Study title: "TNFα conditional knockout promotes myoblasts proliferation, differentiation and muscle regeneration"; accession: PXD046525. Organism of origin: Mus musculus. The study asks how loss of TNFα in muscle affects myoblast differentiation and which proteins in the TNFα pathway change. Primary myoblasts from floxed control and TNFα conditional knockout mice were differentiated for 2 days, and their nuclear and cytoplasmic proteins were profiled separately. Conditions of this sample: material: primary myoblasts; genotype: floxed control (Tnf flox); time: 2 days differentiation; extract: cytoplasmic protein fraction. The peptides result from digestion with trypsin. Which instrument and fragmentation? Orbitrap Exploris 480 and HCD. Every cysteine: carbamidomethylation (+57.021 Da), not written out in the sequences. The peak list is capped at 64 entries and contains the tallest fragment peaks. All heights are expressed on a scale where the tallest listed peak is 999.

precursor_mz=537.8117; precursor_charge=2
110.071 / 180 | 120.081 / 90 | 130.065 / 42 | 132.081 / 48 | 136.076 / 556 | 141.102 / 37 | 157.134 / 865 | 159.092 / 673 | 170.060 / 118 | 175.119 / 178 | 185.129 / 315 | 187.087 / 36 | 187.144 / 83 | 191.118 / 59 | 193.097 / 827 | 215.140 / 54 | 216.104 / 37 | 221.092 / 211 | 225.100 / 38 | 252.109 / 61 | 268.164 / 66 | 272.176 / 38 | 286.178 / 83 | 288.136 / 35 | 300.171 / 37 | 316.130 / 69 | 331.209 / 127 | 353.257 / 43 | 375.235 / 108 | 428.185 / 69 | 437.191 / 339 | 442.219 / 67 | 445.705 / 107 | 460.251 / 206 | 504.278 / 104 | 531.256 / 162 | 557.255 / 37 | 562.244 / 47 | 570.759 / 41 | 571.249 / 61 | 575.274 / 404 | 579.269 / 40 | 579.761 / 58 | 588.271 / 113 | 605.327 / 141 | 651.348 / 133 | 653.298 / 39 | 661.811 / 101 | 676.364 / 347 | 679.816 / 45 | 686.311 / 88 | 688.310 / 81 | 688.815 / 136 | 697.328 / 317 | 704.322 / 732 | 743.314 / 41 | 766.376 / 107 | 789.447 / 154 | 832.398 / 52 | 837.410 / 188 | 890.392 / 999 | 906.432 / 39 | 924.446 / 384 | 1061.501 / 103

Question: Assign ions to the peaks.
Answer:
- 175.119: y_1+
- 375.235: y_3+
- 504.278: y_4+
- 605.327: y_5+
- 676.364: y_6+
- 789.447: y_7+
- 185.129: b_2+
- 286.178: b_3+
- 268.164: b_3-H2O+
- 157.134: a_2+

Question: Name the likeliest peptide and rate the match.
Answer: ALTLATETVR
Estimated confidence: secure, 99%
Competing matches: none close

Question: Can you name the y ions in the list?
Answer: y1, y3, y4, y5, y6 and y7.

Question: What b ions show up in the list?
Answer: b2 and b3.